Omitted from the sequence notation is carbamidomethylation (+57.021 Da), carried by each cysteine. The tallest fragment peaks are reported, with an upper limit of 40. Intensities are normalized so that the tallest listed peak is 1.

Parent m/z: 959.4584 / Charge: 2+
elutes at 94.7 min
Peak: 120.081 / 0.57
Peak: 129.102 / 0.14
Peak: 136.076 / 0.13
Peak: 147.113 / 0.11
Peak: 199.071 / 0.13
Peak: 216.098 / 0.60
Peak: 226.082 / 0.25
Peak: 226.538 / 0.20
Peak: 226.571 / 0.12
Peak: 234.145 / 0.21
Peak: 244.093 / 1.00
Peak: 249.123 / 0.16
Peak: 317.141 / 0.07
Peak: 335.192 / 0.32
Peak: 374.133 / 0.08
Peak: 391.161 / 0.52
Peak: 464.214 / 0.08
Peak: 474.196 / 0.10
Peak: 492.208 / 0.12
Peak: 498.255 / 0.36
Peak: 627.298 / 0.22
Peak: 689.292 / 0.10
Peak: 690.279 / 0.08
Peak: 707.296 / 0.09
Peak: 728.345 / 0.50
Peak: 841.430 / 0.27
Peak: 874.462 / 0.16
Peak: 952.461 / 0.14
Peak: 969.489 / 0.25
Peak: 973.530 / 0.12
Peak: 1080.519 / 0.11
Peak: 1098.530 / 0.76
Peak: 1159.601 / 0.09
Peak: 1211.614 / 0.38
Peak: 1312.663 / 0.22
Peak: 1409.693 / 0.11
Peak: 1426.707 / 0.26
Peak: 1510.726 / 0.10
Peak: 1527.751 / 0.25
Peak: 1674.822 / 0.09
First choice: NEFTNTIEQITEYTSK (confident)
Modified residues: none
Formula: C83H128N20O32
Monoisotopic mass: 1916.9004 Da
Error: +1.0 ppm
Bond coverage: 14 of 15
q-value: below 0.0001
Source protein: Methyl-accepting transducer domain-containing protein (Ferpe_1331, H9UD15)
Protein's organism: Fervidobacterium pennivorans
Precursor neutral mass: 1916.902 Da
Interpreted peaks: 120.081 imm F, 129.102 y1-H2O, 136.076 imm Y, 147.113 y1, 216.098 a2, 226.082 b2-H2O, 234.145 y2, 244.093 b2, 249.123 internal FT, 335.192 y3, 374.133 b3-NH3, 391.161 b3, 464.214 a4, 474.196 b4-H2O, 492.208 b4, 498.255 y4, 627.298 y5, 689.292 b6-H2O, 690.279 b6-NH3, 707.296 b6, 728.345 y6, 841.430 y7, 952.461 y8-NH3, 969.489 y8, 1080.519 y9-H2O, 1098.530 y9, 1211.614 y10, 1312.663 y11, 1426.707 y12, 1510.726 y13-NH3, 1527.751 y13, 1674.822 y14

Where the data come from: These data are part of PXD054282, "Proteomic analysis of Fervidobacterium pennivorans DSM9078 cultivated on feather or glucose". Sample origin: Fervidobacterium pennivorans DSM 9078. Sample conditions: strain: DSM 9078; genome: CP003260. The sample was digested using trypsin. Measurements were performed with Orbitrap Exploris 480 as the instrument.